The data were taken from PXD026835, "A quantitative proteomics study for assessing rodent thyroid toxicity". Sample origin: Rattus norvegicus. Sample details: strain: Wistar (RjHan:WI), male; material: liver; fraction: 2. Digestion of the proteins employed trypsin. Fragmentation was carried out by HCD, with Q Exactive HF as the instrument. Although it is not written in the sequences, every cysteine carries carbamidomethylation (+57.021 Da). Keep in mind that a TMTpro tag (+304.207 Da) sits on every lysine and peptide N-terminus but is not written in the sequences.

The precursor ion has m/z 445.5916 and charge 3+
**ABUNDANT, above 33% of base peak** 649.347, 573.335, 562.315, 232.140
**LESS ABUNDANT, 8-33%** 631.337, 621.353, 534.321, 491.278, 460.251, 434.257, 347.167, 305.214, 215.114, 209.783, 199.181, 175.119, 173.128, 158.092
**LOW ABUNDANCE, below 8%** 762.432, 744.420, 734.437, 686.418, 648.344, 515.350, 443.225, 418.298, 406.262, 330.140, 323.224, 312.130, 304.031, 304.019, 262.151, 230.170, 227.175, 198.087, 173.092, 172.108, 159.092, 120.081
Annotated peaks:
- 175.119: y(1) +R
- 232.140: y(2) +G
- 347.167: y(3) +D
- 460.251: y(4) +L
- 573.335: y(5) +L
- 686.418: y(6) +I
- 434.257: b(1) +E
- 491.278: b(2) +G
- 562.315: b(3) +A
- 649.347: b(4) +S
- 762.432: b(5) +I
- 158.092: y(1)-NH3
- 215.114: y(2)-NH3
- 330.140: y(3)-NH3
- 443.225: y(4)-NH3
- 631.337: b(4)-H2O
- 744.420: b(5)-H2O
- 406.262: a(1)
- 534.321: a(3)
- 621.353: a(4)
- 734.437: a(5)
- 199.181: int(IL-CO)
- 227.175: int(IL)
- 305.214: intact tag
Top hit: EGASILLDGR
Reliability: 0.99
Competing matches: nothing close
Chemical formula: C51[13C]7H100N14[15N]2O19
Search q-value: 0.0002
Protein match: Methylmalonate-semialdehyde/malonate-semialdehyde dehydrogenase [acylating], mitochondrial (Aldh6a1, Q02253)
Order not shown by the fragments: none